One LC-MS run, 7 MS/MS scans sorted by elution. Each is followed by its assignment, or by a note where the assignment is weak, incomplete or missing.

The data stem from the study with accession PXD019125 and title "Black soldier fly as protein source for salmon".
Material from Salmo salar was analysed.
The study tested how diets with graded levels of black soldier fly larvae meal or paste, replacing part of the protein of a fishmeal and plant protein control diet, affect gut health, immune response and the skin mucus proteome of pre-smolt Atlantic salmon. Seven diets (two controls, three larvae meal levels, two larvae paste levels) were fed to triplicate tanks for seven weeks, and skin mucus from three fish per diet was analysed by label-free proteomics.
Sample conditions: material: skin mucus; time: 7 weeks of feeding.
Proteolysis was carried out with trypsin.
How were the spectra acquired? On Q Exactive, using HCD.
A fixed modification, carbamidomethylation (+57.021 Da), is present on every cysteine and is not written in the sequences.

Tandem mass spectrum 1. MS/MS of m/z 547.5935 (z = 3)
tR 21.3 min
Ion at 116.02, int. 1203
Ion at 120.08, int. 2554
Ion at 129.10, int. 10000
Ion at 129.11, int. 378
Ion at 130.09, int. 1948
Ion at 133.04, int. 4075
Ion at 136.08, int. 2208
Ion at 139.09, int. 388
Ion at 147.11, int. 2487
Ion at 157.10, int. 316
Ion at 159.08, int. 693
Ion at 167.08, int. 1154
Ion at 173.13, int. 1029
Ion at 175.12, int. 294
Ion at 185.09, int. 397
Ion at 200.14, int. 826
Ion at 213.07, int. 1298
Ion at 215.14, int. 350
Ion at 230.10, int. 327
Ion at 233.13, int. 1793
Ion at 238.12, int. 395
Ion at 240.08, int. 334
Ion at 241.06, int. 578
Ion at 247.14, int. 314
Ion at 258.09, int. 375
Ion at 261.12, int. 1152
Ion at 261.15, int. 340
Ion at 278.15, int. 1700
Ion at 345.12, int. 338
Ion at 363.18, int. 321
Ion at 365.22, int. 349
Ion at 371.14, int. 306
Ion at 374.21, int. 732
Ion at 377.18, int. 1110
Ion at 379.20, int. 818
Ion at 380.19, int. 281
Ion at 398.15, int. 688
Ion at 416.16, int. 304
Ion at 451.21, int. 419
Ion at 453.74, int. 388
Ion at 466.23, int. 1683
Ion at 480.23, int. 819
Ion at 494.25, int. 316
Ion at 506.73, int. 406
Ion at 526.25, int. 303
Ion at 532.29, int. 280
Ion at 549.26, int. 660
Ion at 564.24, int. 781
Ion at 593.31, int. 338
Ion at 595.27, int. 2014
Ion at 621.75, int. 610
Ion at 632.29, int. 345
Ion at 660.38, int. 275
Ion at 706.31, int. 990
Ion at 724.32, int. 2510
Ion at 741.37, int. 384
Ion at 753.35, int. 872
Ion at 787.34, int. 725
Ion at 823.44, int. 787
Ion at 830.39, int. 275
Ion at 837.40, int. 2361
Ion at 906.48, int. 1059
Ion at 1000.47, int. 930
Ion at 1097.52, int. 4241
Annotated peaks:
147.11,y1 +K
278.15,y2 +M
379.20,y3 +T
466.23,y4 +S
595.27,y5 +E
724.32,y6 +E
837.40,y7 +L
1000.47,y8 +Y
1097.52,y9 +P
549.26,y9^2+
258.09,b2 +CP
345.12,b3 +S
416.16,b4 +A
129.10,y1-H2O
130.09,y1-NH3
261.12,y2-NH3
706.31,y6-H2O
240.08,b2-H2O
398.15,b4-H2O
787.34,b7-NH3
133.04,a1
230.10,a2
157.10,internal PS-CO
159.08,internal SA
167.08,internal PS-H2O
185.09,internal PS
200.14,internal AK
374.21,internal PYL
632.29,internal PYLEE
136.08,imm. Y
Best candidate: CPSAKPYLEESTMK
Reliability: 99%
Next best: none
PTMs: only the fixed ones; Mass error: +0.1 ppm; Order not shown by the fragments: C1-P2

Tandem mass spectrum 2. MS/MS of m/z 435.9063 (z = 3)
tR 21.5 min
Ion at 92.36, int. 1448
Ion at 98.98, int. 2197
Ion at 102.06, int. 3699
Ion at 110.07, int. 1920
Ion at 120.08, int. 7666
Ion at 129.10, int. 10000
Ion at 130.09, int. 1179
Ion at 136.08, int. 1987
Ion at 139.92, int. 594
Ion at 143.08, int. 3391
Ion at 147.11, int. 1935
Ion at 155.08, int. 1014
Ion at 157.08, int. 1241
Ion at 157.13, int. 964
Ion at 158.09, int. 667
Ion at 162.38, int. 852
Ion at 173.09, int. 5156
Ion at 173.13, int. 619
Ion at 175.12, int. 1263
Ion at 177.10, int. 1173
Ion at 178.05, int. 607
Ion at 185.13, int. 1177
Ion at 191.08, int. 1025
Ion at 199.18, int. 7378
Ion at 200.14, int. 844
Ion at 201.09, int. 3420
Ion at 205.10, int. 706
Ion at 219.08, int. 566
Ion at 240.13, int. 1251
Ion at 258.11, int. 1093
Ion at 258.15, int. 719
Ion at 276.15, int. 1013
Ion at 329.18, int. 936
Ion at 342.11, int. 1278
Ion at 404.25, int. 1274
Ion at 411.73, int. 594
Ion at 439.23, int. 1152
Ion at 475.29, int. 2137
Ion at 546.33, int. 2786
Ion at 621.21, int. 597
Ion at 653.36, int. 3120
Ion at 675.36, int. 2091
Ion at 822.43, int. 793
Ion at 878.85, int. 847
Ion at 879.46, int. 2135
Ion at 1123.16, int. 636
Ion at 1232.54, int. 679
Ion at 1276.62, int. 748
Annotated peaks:
147.11,y1 +K
276.15,y2 +E
404.25,y3 +K
475.29,y4 +A
546.33,y5 +A
675.36,y6 +E
822.43,y7 +F
879.46,y8 +G
129.10,y1-H2O
130.09,y1-NH3
258.15,y2-H2O
329.18,y6-H2O^2+
199.18,a2
653.36,precursor^2+
258.11,internal AEG
102.06,imm. E
120.08,imm. F
Best candidate: IIAEGFEAAKEK
Reliability: 99%
Next best: none
PTMs: none; Mass error: -0.4 ppm; Order not shown by the fragments: I1-E4

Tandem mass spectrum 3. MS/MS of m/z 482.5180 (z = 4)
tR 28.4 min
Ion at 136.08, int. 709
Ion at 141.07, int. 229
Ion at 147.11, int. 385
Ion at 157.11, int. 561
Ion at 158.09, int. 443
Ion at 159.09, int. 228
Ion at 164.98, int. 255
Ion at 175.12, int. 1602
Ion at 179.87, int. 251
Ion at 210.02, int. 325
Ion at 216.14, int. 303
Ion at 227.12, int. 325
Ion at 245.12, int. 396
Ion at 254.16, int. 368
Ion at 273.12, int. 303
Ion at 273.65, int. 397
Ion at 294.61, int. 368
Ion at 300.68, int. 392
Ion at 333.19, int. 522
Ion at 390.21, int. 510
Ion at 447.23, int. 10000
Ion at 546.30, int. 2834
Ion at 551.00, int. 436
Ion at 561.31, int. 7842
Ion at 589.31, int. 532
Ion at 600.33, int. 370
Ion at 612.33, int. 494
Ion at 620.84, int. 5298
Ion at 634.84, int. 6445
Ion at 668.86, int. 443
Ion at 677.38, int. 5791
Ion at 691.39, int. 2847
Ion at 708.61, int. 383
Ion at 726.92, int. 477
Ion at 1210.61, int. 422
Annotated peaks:
175.12,y1 +R
333.19,y3 +AS
390.21,y4 +G
447.23,y5 +G
546.30,y6 +V
273.65,y6^2+
254.16,b2 +RP
561.31,b10^2+
634.84,b11^2+ +F
691.39,b12^2+ +I
157.11,y1-H2O
158.09,y1-NH3
245.12,y2-NH3
Best candidate: RPGELVSRPEFIVGGASR
Reliability: 90%
Next best: none
PTMs: none; Mass error: -0.3 ppm; Order not shown by the fragments: R1-P2, G3-E10, A16-S17

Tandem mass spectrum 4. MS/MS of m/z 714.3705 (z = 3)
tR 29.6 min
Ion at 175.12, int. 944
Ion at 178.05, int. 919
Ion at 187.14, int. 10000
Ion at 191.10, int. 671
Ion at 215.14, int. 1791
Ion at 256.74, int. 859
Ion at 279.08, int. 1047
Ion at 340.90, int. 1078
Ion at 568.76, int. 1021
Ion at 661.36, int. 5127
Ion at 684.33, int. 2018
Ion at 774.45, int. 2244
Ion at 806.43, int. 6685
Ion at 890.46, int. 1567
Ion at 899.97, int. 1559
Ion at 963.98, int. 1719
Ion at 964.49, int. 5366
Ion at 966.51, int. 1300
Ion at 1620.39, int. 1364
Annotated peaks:
175.12,y1 +R
661.36,y6
774.45,y7 +I
806.43,y14^2+
963.98,y17^2+ +EAD
215.14,b2 +TL
684.33,b12^2+
890.46,y16-H2O^2+
187.14,a2
Best candidate: TLEADHRTLTNDISSLQAR
Reliability: 90%
Next best: none
PTMs: none; Mass error: +1.1 ppm; Order not shown by the fragments: T1-L2, E3-D5, H6-D12, S14-A18

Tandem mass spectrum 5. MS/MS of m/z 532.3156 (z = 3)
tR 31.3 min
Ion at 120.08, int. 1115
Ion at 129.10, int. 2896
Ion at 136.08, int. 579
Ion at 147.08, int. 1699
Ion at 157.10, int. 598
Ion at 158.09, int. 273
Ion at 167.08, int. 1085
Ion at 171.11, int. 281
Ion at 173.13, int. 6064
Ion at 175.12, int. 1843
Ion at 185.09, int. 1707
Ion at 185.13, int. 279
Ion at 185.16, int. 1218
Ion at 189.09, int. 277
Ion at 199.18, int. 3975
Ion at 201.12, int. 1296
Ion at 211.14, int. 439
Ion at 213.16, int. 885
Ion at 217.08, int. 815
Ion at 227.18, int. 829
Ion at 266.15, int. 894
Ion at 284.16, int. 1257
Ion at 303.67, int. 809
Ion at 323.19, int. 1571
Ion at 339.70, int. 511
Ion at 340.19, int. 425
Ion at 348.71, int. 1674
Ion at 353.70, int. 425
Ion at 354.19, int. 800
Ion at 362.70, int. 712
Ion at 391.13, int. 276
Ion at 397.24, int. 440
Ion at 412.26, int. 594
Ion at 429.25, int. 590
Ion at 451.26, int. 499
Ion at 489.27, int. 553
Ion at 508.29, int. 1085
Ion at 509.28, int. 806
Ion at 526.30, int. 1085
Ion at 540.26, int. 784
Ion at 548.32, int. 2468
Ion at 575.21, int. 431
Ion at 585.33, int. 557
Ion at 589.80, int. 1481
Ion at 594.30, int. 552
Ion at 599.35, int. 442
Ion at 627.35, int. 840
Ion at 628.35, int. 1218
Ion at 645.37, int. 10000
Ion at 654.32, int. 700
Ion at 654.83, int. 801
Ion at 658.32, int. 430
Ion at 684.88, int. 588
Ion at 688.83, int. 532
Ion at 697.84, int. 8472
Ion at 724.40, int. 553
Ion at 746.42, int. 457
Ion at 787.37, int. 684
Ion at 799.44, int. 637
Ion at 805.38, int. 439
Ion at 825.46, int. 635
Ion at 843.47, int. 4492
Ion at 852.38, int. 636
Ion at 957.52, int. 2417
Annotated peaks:
175.12,y1 +R
548.32,y4 +PLY
645.37,y5 +P
323.19,y5^2+
746.42,y6 +T
843.47,y7 +P
957.52,y8 +N
684.88,y12^2+
227.18,b2 +LL
158.09,y1-NH3
266.15,y4-NH3^2+
628.35,y5-NH3
825.46,y7-H2O
627.35,y11-H2O^2+
199.18,a2
284.16,internal PSV
397.24,internal LPSV
412.26,internal PSVK
429.25,internal SVKN
526.30,internal PSVKN
136.08,imm. Y
Best candidate: LLPSVKNPTPPLYR
Reliability: 99%
Next best: none
PTMs: none; Mass error: +0.4 ppm; Order not shown by the fragments: P3-K6, P11-Y13

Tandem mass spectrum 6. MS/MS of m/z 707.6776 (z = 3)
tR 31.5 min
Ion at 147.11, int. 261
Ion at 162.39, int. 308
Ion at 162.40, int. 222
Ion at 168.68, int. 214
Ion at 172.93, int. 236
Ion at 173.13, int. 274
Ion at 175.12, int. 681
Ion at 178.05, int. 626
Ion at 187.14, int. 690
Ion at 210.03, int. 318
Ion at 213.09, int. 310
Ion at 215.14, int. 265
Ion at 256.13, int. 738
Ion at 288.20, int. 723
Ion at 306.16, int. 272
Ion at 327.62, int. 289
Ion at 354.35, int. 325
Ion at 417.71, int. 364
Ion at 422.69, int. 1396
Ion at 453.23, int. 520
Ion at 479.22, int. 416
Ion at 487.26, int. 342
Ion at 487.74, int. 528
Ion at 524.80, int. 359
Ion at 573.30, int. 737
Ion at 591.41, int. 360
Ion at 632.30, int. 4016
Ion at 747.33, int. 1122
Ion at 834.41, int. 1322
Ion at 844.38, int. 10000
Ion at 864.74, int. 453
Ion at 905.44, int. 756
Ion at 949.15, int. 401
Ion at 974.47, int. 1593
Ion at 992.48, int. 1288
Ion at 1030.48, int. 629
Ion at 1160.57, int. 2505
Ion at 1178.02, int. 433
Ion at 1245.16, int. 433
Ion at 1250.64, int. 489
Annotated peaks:
175.12,y1 +R
632.30,y6
747.33,y7 +D
844.38,y8 +P
422.69,y8^2+
1030.48,y10 +SV
573.30,b5
834.41,b7 +FN
417.71,b7^2+
453.23,b8^2+ +A
992.48,b9 +S
974.47,b9-H2O
487.74,b9-H2O^2+
1160.57,b11-H2O
173.13,a2
213.09,internal PD
Best candidate: SLRTDFNASVSVPDSSGPER
Reliability: 45%
Next best: ALRTDYNASVSVPDSSGPER, 45%
More than one sequence is compatible with the scan.

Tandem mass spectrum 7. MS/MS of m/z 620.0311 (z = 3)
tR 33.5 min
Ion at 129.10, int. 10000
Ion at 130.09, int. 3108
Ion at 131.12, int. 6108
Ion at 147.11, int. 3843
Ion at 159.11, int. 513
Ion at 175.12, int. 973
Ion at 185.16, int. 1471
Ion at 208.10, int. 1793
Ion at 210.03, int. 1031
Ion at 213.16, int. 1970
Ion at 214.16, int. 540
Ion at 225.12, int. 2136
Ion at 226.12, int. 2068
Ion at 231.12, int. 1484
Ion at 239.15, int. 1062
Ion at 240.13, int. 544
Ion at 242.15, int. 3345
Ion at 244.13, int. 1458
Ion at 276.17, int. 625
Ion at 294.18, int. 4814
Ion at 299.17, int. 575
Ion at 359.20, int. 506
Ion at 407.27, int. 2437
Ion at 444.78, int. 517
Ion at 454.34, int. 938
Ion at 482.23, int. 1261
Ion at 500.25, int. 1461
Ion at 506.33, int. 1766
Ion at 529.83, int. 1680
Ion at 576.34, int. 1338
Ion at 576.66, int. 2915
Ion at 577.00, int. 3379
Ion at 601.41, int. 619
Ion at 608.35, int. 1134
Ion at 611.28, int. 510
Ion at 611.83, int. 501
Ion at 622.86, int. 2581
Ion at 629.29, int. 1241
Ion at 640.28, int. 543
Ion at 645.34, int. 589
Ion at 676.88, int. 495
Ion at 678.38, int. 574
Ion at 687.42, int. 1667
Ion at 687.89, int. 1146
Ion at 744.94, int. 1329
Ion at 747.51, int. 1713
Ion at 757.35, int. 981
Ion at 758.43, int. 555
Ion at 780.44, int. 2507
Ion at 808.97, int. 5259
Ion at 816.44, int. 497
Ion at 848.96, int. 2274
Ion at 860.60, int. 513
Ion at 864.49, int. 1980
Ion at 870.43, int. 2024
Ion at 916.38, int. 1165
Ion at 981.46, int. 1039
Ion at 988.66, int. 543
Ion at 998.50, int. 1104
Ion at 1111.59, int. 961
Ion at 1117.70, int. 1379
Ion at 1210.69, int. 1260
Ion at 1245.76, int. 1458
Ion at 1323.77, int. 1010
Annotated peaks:
147.11,y1 +K
294.18,y2 +F
407.27,y3 +L
506.33,y4 +V
747.51,y6 +KL
860.60,y7 +L
988.66,y8 +Q
1117.70,y9 +E
1245.76,y10 +Q
744.94,y12^2+ +DK
808.97,y14^2+ +GA
242.15,b2 +LQ
299.17,b3 +G
870.43,b8
998.50,b9 +Q
676.88,b12^2+ +LKL
129.10,y1-H2O
130.09,y1-NH3
276.17,y2-H2O
864.49,y15-NH3^2+
225.12,b2-NH3
981.46,b9-NH3
611.83,b11-NH3^2+
214.16,a2
185.16,internal LV-CO
213.16,internal LV
244.13,internal DK
454.34,internal LKLV
Best candidate: LQGADKQEQLKLVLFK
Reliability: 99%
Next best: none
PTMs: none; Mass error: -0.5 ppm; Order not shown by the fragments: L1-Q2, D5-K6, K11-L12